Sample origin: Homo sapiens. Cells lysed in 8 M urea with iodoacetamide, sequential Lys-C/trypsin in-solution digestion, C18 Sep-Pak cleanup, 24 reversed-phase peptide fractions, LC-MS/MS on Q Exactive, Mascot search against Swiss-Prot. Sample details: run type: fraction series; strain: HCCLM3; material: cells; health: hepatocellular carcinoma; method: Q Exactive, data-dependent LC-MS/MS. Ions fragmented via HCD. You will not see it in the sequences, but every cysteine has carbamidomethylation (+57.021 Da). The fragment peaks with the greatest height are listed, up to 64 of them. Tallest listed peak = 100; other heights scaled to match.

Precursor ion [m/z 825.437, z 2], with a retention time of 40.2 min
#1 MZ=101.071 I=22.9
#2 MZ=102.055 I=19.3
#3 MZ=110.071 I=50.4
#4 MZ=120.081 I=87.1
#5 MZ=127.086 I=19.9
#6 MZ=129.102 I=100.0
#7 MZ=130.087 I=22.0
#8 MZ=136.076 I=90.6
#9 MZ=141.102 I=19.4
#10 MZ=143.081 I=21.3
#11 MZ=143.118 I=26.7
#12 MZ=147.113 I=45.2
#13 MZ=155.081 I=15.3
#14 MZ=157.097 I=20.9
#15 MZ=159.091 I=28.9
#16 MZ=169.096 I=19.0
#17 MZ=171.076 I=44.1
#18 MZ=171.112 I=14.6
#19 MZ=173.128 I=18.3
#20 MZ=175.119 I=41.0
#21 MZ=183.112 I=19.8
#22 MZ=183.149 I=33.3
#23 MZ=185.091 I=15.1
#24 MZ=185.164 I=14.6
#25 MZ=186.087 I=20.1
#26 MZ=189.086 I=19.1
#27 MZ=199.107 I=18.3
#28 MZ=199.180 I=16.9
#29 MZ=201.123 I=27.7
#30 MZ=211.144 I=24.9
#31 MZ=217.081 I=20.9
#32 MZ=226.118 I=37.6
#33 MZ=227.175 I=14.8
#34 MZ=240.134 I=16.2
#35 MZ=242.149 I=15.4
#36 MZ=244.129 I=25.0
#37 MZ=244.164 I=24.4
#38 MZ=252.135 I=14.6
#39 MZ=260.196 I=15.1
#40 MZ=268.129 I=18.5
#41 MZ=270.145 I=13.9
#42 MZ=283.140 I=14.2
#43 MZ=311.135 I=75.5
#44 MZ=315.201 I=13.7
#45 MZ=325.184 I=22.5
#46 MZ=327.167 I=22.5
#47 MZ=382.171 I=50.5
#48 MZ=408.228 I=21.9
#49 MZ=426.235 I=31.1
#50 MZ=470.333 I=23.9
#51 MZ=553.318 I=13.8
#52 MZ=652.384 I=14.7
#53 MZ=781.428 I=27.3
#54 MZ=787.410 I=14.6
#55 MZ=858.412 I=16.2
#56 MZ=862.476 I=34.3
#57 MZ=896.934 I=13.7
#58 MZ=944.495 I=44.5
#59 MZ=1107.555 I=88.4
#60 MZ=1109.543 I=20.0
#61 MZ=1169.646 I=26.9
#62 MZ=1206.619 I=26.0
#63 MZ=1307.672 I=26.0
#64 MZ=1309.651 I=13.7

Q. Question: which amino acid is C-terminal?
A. Arginine [R].

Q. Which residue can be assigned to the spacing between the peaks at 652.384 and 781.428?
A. Difference 129.044, in line with glutamate (E) (residue mass 129.043).

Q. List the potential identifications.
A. {"VGSVTVYYEVAGHLR": "99%"}

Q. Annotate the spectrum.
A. y(1) 175.12, y(5) 553.32, y(6) 652.38, y(7) 781.43, y(8) 944.50, y(9) 1107.56, y(10) 1206.62, y(11) 1307.67, b(2) 157.10, b(3) 244.13, y(3)-17 408.23, b(3)-18 226.12, b(4)-18 325.18, b(5)-18 426.24, a(2) 129.10, imm E 102.06, imm H 110.07, imm Y 136.08

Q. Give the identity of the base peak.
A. For m/z 129.102, the assignment is a(2): the first 2 residues (VG), charge 1+, minus CO.

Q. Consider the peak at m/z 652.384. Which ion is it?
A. The ion at m/z 652.384 is y(6), corresponding to the last 6 residues (VAGHLR), charge 1+.

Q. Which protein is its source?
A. Nuclear pore membrane glycoprotein 210 (NUP210, Q8TEM1), residues 1530 to 1544.

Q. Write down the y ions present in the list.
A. y1, y5, y6, y7, y8, y9, y10 and y11.